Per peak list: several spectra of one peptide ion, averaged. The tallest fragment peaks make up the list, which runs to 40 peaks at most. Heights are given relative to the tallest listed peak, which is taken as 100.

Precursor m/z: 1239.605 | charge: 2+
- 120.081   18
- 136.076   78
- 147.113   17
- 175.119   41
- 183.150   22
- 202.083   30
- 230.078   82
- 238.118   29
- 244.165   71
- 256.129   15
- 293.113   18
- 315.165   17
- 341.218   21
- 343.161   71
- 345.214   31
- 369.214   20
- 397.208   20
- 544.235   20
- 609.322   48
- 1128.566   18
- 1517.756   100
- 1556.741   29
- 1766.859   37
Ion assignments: 120.081 immonium F, 136.076 immonium Y, 147.113 y1, 202.083 a2, 230.078 b2, 238.118 int SPA-H2O, 244.165 y2, 256.129 int SPA, 315.165 a3, 343.161 b3, 345.214 y3, 397.208 int PLGE, 544.235 b5, 609.322 y5, 1128.566 y10, 1556.741 y14
Best hit: NDLNSPAPLGELESDAFVYTTPK, probability 90%
PTMs: none
Calculated mass: 2477.1962 Da
Matched intensity: 70%
Protein match: Putative lipoprotein AcfD homolog (yghJ, P0CK95)
Location: 1186-1208
Taxon: Escherichia coli

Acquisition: The sample was sourced from Escherichia coli. Fragmentation was done with HCD.